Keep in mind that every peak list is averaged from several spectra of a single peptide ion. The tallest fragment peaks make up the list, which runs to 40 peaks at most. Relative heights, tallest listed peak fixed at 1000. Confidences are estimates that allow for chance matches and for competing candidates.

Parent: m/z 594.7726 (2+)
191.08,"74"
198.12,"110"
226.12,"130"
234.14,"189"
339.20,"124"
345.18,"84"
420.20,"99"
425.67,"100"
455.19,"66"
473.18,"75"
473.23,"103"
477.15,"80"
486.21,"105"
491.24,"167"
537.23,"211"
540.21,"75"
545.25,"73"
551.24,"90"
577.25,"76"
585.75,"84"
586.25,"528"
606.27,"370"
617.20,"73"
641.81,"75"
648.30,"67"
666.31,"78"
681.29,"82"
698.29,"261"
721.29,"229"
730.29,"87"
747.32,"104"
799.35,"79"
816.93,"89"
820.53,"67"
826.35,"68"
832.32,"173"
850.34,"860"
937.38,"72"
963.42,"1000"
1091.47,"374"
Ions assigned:
mz,ion
234.14,y2
420.20,y4
491.24,y5
606.27,y6
721.29,y7
850.34,y8
425.67,y8²⁺
963.42,y9
1091.47,y10
226.12,b2
339.20,b3
698.29,b6
826.35,b8
345.18,y3-H2O
473.23,y5-H2O
832.32,y8-H2O
537.23,y10-H2O²⁺
937.38,b9-H2O
198.12,a2
586.25,parent-NH3²⁺
473.18,LEDD internal
486.21,QLED internal
Peptide: PQLEDDAGESK 0.99
Elemental formula: C48H77N13O22; Monoisotopic mass: 1187.5306 Da; Explained intensity: 79%; Order taken from the database: S10-K11

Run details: Biological source: Zea mays. The peptide ions were fragmented by CID.